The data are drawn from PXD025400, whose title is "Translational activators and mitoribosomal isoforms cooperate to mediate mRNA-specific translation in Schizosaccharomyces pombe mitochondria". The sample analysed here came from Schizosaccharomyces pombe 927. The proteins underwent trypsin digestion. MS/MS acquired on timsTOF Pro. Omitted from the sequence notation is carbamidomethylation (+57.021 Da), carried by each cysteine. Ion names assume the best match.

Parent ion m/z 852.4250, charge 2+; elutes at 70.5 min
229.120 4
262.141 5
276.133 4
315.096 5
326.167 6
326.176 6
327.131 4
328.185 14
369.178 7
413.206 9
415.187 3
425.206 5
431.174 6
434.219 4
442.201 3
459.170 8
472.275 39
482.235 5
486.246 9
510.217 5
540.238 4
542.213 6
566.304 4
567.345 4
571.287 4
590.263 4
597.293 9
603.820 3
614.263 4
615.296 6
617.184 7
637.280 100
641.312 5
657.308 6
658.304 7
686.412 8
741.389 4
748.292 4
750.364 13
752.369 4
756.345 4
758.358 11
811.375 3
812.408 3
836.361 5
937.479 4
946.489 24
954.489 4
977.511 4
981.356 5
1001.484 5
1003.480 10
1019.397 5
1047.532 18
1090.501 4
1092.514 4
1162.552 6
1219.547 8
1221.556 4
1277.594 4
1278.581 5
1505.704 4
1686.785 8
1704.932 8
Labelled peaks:
y2 +DK: 262.141
y3 +Y: 425.206
y4 +D: 540.238
y5 +P: 637.280
y6 +I: 750.364
y8 +PV: 946.489
y9 +T: 1047.532
y10 +D: 1162.552
y11 +D: 1277.594
y13 +EV: 1505.704
b3 +VVE: 328.185
b6 +VDD: 657.308
b7 +T: 758.358
b9 +PV: 954.489
VE internal: 229.120
DTPV internal: 413.206
VDDT internal: 431.174
EVDD internal: 459.170
Potential peptides:
1) VVEVDDTPVIPDYDK: high, 99%
PTMs: none | Formula: C76H118N16O28 | Mass error: +3.1 ppm | Species: Schizosaccharomyces pombe | Measured neutral mass: 1702.835 Da